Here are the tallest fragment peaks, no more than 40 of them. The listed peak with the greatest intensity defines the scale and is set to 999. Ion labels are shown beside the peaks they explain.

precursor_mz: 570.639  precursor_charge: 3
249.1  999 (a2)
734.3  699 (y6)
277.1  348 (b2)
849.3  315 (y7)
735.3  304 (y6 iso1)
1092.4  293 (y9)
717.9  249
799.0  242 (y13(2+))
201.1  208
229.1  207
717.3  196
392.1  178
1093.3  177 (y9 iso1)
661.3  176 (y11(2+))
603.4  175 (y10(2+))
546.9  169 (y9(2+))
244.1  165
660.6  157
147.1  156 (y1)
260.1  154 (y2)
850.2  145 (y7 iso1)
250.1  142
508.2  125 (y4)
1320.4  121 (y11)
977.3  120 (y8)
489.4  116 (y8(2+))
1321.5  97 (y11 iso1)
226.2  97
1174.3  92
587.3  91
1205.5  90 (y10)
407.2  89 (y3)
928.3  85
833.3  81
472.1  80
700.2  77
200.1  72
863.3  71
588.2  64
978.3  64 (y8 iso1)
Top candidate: IYIDLN[Deamidated]KDPETFLK
P(correct): 0.99
Close rivals: n/a
PTMs: deamidation on N6
Calculated mass: 1708.8924 Da
Matched intensity: 69%
Backbone bonds with an ion: 12 of 13
Observed mass: 1708.895 Da

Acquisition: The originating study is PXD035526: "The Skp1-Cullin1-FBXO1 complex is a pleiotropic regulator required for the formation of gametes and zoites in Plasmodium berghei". The sample material stems from Plasmodium berghei anka. Sample details: strain: ANKA; extract: anti-HA co-immunoprecipitation. Fragments were measured at unit resolution, so match them within 0.5 m/z.